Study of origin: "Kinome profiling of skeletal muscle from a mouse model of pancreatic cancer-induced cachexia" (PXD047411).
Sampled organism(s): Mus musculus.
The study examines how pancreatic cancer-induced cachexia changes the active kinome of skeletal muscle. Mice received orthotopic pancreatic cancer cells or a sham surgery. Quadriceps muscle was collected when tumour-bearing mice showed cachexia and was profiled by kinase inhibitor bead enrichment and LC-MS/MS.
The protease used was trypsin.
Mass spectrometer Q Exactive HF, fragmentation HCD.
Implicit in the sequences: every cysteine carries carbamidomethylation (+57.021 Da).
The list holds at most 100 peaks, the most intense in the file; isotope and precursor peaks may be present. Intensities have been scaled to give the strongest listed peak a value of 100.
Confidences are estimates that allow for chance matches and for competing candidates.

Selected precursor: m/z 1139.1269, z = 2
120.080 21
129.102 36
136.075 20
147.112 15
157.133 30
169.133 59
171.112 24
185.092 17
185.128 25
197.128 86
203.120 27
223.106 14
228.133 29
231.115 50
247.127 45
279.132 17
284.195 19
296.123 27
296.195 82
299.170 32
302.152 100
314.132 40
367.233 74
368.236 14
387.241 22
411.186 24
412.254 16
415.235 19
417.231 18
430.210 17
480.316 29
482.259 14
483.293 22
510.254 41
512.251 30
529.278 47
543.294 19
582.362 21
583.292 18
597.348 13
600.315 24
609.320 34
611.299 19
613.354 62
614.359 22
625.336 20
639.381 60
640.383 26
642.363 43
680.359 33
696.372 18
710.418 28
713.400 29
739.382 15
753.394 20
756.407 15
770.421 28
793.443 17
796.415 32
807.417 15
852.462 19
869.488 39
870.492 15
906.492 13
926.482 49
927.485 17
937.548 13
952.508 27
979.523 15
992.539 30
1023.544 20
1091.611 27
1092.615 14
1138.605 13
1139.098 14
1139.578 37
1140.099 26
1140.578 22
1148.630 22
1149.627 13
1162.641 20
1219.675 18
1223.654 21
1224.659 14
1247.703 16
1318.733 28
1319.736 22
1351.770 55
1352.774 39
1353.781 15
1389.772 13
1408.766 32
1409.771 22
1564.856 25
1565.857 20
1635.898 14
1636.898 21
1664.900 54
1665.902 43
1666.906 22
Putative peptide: VMAINLAGVGKPSLPSEPVVALD
Assignment confidence: 99%
Mods: none
Calculated mass: 2276.2450 Da
Error: -2.5 ppm
Matched intensity: 59%
Bond coverage: 13 of 22
Source protein: Titin (Ttn, A2ASS6)
Residues: 22039-22061
Neutral mass: 2276.239 Da
Termini: one end was not made by the enzyme
Stretches of unproven order: V1-M2, G10-K11, P12-L14, P15-E17, P18-V19, V20-A21, L22-D23
Matched peaks:
ion	m/z
a2	203.12
internal AGV	228.13
b2	231.12
y2	247.13
internal VAL	284.20
internal PSE-H2O	296.12
internal PVV	296.20
internal AIN	299.17
b3	302.15
internal PSE	314.13
internal PVVA	367.23
internal PVVA isotope	368.24
a4	387.24
internal PSEP	411.19
internal AINL	412.25
b4	415.24
y4	417.23
internal MAIN	430.21
internal PVVAL	480.32
internal PSLPS	482.26
internal PSEPV	510.25
b5-NH3	512.25
b5	529.28
internal PSEPVV	609.32
internal PSLPSE	611.30
y6	613.35
y6 isotope	614.36
b6-NH3	625.34
b6	642.36
b7-NH3	696.37
b7	713.40
b8-NH3	753.39
b8	770.42
b9-NH3	852.46
b9	869.49
b9 isotope	870.49
y9	926.48
y9 isotope	927.49
y12	1223.65
y12 isotope	1224.66
b14	1351.77
b14 isotope	1352.77
b14 2nd isotope	1353.78
y14	1408.77
y14 isotope	1409.77
y16	1564.86
y16 isotope	1565.86
y17	1635.90
a17	1636.90
b17	1664.90
b17 isotope	1665.90
b17 2nd isotope	1666.91